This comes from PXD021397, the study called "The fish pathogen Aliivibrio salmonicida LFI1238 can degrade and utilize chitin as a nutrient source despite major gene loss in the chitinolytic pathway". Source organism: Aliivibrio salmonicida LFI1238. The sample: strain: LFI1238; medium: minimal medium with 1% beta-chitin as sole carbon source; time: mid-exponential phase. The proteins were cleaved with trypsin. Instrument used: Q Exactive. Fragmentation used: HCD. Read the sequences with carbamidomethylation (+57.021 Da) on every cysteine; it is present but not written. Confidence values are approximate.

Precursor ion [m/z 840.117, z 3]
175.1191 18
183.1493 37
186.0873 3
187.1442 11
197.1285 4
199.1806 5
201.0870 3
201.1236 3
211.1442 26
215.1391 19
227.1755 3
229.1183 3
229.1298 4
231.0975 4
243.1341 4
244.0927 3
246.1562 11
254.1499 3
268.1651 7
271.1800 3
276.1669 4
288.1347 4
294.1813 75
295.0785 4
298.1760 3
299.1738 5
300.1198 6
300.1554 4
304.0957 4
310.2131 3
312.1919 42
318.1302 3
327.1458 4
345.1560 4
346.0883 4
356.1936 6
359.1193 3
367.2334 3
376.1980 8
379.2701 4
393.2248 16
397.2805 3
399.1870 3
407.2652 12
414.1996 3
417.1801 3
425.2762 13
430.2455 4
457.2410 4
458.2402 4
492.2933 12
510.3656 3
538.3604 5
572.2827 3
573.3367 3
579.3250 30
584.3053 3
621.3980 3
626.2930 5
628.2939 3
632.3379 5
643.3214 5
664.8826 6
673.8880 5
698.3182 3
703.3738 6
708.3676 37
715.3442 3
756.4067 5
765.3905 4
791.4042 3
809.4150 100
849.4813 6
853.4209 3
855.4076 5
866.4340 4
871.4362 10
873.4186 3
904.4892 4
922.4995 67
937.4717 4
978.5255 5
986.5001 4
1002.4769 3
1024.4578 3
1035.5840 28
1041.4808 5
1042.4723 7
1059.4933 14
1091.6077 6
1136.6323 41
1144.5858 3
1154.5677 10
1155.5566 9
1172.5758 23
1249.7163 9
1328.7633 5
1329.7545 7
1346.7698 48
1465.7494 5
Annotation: 175.1191 = y1; 246.1562 = y2; 393.2248 = y3; 492.2933 = y4; 579.3250 = y5; 708.3676 = y6; 809.4150 = y7; 922.4995 = y8; 1035.5840 = y9; 1136.6323 = y10; 1249.7163 = y11; 1346.7698 = y12; 673.8880 = y12++; 288.1347 = b2; 345.1560 = b3; 458.2402 = b4; 572.2827 = b5; 643.3214 = b6; 756.4067 = b7; 871.4362 = b8; 1002.4769 = b9; 1059.4933 = b10; 1172.5758 = b11; 229.1298 = y2-NH3; 376.1980 = y3-NH3; 791.4042 = y7-H2O; 904.4892 = y8-H2O; 1328.7633 = y12-H2O; 664.8826 = y12-H2O++; 327.1458 = b3-H2O; 626.2930 = b6-NH3; 853.4209 = b8-H2O; 1041.4808 = b10-H2O; 1042.4723 = b10-NH3; 1154.5677 = b11-H2O; 1155.5566 = b11-NH3; 1465.7494 = b14-H2O; 430.2455 = a4; 1144.5858 = a11; 183.1493 = int IP-CO; 186.0873 = int NA; 187.1442 = int LT-CO; 197.1285 = int LT-H2O; 199.1806 = int LI-CO; 201.1236 = int LD-CO; 211.1442 = int IP; 215.1391 = int LT; 227.1755 = int LI; 229.1183 = int LD; 231.0975 = int TE; 268.1651 = int GIP; 294.1813 = int PLT-H2O; 299.1738 = int INA; 300.1198 = int TES-H2O; 300.1554 = int ALD; 304.0957 = int DMG; 312.1919 = int PLT; 318.1302 = int TES; 356.1936 = int GINA; 414.1996 = int NALD; 417.1801 = int LDMG; 425.2762 = int IPLT; 538.3604 = int PLTLI
Candidate: WTGINALDMGIPLTLITESVFAR 0.99
Share of listed intensity explained: 86% | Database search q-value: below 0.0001 | Taxon: Aliivibrio salmonicida | Measured neutral mass: 2517.329 Da